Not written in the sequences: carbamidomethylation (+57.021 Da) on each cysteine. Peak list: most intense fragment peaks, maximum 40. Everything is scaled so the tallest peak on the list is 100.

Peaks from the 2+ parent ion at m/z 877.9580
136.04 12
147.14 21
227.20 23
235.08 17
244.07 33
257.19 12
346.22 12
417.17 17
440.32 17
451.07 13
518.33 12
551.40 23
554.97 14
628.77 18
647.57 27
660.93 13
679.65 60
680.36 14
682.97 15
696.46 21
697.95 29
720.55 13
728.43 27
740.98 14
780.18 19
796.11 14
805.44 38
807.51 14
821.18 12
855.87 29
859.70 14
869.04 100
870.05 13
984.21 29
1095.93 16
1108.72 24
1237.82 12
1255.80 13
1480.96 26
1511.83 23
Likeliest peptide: SRPPLPPFTDETAAQK (confident)
Modified residues: none | Molecular formula: C78H123N21O25 | Error: +0.9 ppm | Backbone bonds with an ion: 8 of 15 | Observed mass: 1753.901 Da
Interpreted peaks:
y1	147.14
b2-NH3	227.20
b2	244.07
y2-H2O	257.19
y3	346.22
y4	417.17
y5	518.33
b5	551.40
y6	647.57
b7-NH3	728.43
b14 2+	740.98
precursor-H2O 2+	869.04
b10	1108.72
b11	1237.82
b14	1480.96
y14	1511.83

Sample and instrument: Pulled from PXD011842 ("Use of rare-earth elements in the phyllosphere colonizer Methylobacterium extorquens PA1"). Taxonomy: Methylorubrum extorquens PA1. Sample conditions: strain: PA1; material: bacterial cells. The digesting enzyme was trypsin. Acquisition details: instrument Orbitrap Fusion, fragmentation HCD. The fragment scans are low resolution (about ±0.5 m/z).